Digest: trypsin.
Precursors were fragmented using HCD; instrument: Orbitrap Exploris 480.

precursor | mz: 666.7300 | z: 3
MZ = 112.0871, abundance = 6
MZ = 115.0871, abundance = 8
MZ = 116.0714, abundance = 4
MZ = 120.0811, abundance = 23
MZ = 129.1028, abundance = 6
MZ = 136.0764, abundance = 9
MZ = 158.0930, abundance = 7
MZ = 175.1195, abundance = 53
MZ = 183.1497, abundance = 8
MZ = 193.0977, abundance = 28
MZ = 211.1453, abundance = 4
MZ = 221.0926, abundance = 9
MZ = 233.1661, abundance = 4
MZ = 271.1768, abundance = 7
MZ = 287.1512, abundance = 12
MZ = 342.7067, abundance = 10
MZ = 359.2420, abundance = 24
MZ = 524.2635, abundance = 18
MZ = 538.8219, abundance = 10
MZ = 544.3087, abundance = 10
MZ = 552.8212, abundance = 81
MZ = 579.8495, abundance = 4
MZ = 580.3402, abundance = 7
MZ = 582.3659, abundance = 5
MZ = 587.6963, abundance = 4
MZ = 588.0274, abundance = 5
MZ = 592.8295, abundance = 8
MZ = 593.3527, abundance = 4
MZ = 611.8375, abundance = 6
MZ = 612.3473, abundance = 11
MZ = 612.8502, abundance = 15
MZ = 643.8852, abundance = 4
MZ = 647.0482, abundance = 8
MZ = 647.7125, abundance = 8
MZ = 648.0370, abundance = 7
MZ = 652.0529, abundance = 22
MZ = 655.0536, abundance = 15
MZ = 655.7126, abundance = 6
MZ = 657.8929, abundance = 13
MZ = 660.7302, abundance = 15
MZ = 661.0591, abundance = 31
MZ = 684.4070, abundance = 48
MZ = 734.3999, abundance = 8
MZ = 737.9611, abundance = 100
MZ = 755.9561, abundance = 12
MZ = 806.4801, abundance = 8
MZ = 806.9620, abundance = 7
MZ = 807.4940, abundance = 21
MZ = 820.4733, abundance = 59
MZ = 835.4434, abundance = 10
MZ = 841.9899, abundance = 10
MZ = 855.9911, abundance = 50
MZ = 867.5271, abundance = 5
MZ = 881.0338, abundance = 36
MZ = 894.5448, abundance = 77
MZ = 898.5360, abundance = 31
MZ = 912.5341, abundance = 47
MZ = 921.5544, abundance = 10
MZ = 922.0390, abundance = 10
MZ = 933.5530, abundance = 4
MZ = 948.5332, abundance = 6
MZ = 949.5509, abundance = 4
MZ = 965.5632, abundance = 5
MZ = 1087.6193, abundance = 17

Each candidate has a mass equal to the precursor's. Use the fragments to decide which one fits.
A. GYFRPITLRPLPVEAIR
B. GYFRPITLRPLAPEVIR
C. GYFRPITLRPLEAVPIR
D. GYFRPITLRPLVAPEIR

GYFRPITLRPLPVEAIR (A). Tally of matched b and y ions: 18 for A, 15 for B, 15 for C and 15 for D.

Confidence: 99%
Peak identities:
y13 2+	737.9611
b9 2+	552.8212
y8	894.5448
b14 2+	820.4733
y1	175.1195
b15 2+	855.9911
y6	684.4070
b16 2+	912.5341
y15-NH3 2+	881.0338
precursor-NH3 3+	661.0591
a2	193.0977
y3	359.2420
imm. F	120.0811
y14-NH3 2+	807.4940
b4	524.2635
precursor-H2O 3+	660.7302
b11 2+	657.8929
b13 2+	755.9561
y6 2+	342.7067
b7	835.4434
b9-NH3 2+	544.3087
imm. Y	136.0764
b2	221.0926
b10-NH3 2+	592.8295
internal PI-CO	183.1497
b6	734.3999
y1-NH3	158.0930
y2-NH3	271.1768
b8	948.5332
imm. R-NH3	112.0871
y10 2+	582.3659
internal PI	211.1453